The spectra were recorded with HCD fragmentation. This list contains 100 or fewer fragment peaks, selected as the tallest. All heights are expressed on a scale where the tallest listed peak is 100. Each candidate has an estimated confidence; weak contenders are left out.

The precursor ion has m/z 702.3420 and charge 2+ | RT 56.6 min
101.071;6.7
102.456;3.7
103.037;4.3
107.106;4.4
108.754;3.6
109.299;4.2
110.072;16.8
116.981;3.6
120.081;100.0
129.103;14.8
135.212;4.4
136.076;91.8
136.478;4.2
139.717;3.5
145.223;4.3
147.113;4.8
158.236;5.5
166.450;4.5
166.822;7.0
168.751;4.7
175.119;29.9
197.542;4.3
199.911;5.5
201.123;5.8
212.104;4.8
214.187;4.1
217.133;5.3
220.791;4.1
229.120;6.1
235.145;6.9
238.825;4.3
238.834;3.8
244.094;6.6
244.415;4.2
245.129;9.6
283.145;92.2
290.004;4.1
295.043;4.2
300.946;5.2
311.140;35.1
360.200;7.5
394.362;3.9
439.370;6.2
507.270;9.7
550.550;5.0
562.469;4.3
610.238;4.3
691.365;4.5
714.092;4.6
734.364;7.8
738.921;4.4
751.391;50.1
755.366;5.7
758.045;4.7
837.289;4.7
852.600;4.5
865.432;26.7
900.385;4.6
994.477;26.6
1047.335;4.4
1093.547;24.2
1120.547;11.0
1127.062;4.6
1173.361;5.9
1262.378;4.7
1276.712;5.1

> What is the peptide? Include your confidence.
FYVENPFFGQR (0.99)

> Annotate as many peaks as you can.
175.119 (y1); 360.200 (y3); 507.270 (y4); 751.391 (y6); 865.432 (y7); 994.477 (y8); 1093.547 (y9); 311.140 (b2); 734.364 (y6-17); 283.145 (a2); 201.123 (int(VE-28)); 212.104 (int(NP)); 217.133 (int(PF-28)); 229.120 (int(VE)); 244.094 (int(EN)); 245.129 (int(PF)); 101.071 (immonium Q); 120.081 (immonium F); 136.076 (immonium Y)